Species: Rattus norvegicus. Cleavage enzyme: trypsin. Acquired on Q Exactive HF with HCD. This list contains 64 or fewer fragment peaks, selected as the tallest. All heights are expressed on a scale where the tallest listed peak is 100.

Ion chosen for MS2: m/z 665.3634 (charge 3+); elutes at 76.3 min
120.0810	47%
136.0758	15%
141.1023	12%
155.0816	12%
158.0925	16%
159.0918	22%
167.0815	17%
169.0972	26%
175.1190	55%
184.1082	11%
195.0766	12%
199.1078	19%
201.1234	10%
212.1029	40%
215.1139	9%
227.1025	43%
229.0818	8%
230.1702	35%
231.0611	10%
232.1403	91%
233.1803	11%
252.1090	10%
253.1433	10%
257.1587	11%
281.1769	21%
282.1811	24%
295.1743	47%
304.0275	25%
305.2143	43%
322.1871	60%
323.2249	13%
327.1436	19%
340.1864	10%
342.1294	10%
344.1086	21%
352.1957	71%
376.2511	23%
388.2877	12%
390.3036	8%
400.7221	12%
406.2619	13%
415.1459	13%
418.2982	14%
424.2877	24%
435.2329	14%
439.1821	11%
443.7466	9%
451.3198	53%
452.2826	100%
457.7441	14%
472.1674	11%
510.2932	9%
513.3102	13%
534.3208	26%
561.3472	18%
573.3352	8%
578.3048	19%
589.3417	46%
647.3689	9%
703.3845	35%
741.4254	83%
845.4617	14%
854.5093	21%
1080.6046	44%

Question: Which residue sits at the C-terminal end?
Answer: Arginine (R)

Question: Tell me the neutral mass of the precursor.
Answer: 1993.068 Da [(m/z − 1.00728) × 3].

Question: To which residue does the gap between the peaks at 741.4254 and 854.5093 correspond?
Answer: The gap amounts to 113.0839; the matching residue is leucine or isoleucine (L/I) at residue mass 113.0841.

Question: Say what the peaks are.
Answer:
175.1190	y1
232.1403	y2
573.3352	y5
741.4254	y7
854.5093	y8
1080.6046	y10
452.2826	b1
589.3417	b2
295.1743	b2 2+
703.3845	b3
352.1957	b3 2+
400.7221	b4 2+
457.7441	b5 2+
158.0925	y1-NH3
215.1139	y2-NH3
424.2877	a1
561.3472	a2
141.1023	internal-PA-CO
169.0972	internal-PA
184.1082	internal-NP-CO
199.1078	internal-PE-CO
212.1029	internal-NP
227.1025	internal-PE
252.1090	internal-HN
282.1811	internal-IPA
340.1864	internal-PEI
510.2932	internal-PALLD
120.0810	imm F
305.2143	tag ion

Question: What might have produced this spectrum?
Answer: [+304.2071]-FHNPNPEIPALLDGR (99%)

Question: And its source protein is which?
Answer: Fatty acid synthase (Fasn, P12785), residues 359 to 373.